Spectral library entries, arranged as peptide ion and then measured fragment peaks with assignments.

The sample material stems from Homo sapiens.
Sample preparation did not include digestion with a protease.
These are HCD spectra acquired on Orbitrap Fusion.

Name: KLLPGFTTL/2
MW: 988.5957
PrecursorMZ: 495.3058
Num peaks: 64
84.044 6
84.081 100 K-17 immonium
86.096 51 L/I immonium
101.107 6 a1
102.055 4
115.087 3
118.086 3
120.081 26 F immonium
129.102 75
130.086 3
132.102 31 y1
136.076 9
141.102 5
143.118 3
155.082 18 internal PG
169.097 5
173.129 5
173.482 3
175.108 4 internal TT-28
181.134 3
185.092 4 internal TT-18
187.144 9
197.165 23
200.140 5
201.124 3
203.103 5 internal TT
215.139 6 y2-18
224.176 5 b2-18
226.155 7
228.135 3
233.150 25 y2
240.135 4
242.187 5 b2
249.160 3
298.177 6
302.151 11 internal PGF
320.234 4
327.276 6 a3
334.198 5 y3
337.261 16 b3-18
338.244 6 b3-17
355.271 65 b3
375.203 3
385.188 12
403.199 7 internal PGFT
411.748 5
420.754 12 b8-18^2+
468.225 3
477.296 16
486.235 7
486.301 10 precursor-18^2+
504.247 4 internal PGFTT
509.346 7 b5
522.266 3
599.321 6
617.331 4 y6-18
635.341 85 y6
656.414 15 b6
713.492 3
739.452 8 b7-18
748.425 4 y7
757.461 21 b7
840.498 7 b8-18
858.509 22 b8
Chance of being right: 0.99

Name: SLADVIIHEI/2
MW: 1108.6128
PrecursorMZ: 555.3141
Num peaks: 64
84.081 4
86.096 28 L/I immonium
87.055 6
101.055 2
110.071 18 H immonium
120.081 2
128.107 3
129.102 4
132.102 3 y1
157.134 2 internal LA-28
166.061 3
173.128 100 a2
173.482 2
185.129 2 internal LA
185.165 2
187.071 3 internal AD
187.108 3 internal DV-28
201.123 42 b2
215.103 3 internal DV
234.124 2
239.114 4 internal HE-28
243.134 4 y2-18
249.098 3 internal HE-18
251.150 8 internal IH
261.144 2 y2
267.109 11 internal HE
272.161 9 b3
285.119 2
286.140 11 internal ADV
300.156 2 internal LAD
328.187 3 internal DVI
362.182 3
364.234 4 internal IIH
369.177 2 b4-18
371.229 3
380.193 6 y3-18
387.188 7 b4
398.204 33 y3
399.224 5 internal LADV
455.255 3 y8^2+
458.261 3 a5
468.245 3 b5-18
486.256 9 b5
489.766 2 b9^2+
493.277 3 y4-18
511.288 16 y4
512.299 3
532.311 2
546.311 3 precursor-18^2+
578.332 2
581.330 2 b6-18
592.346 2
599.341 6 b6
624.372 21 y5
649.367 5
707.372 2
712.424 4 b7
723.439 11 y6
778.408 7
838.466 18 y7
849.482 3 b8
891.492 2 y8-18
909.503 51 y8
978.525 2 b9
Chance of being right: 0.99